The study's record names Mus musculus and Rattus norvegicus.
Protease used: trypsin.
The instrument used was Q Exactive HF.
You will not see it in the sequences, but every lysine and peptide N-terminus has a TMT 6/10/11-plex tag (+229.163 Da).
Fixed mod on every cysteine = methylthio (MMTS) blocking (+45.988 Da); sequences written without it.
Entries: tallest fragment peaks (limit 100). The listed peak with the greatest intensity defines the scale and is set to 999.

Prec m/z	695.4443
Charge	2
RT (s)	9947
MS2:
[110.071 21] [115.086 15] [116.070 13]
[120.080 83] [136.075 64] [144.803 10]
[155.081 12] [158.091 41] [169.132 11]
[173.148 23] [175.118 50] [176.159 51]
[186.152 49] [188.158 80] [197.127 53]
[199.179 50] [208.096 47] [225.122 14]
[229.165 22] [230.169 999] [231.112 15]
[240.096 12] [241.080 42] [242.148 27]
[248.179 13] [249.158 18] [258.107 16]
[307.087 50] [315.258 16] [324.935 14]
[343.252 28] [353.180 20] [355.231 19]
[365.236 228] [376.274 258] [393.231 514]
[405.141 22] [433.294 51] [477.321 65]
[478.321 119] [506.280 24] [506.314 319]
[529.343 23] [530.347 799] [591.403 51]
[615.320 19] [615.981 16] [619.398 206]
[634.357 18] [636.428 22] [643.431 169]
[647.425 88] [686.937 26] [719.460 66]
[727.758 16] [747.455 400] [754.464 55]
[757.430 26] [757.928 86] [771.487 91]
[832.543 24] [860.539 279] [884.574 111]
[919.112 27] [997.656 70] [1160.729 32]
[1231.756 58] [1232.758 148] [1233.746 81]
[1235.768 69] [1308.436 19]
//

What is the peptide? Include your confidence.
YLLQLPGK
Estimated probability: 0.99

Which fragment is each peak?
{"136.075": "imm Y", "155.081": "internal-PG", "230.169": "whole tag", "242.148": "internal-LQ", "355.231": "internal-LLQ", "365.236": "a1", "376.274": "y1", "393.231": "b1", "433.294": "y2", "478.321": "a2", "506.314": "b2", "530.347": "y3", "591.403": "a3", "619.398": "b3", "643.431": "y4", "686.937": "precursor-17^2", "719.460": "a4", "747.455": "b4", "754.464": "y5-17", "771.487": "y5", "832.543": "a5", "860.539": "b5", "884.574": "y6", "997.656": "y7"}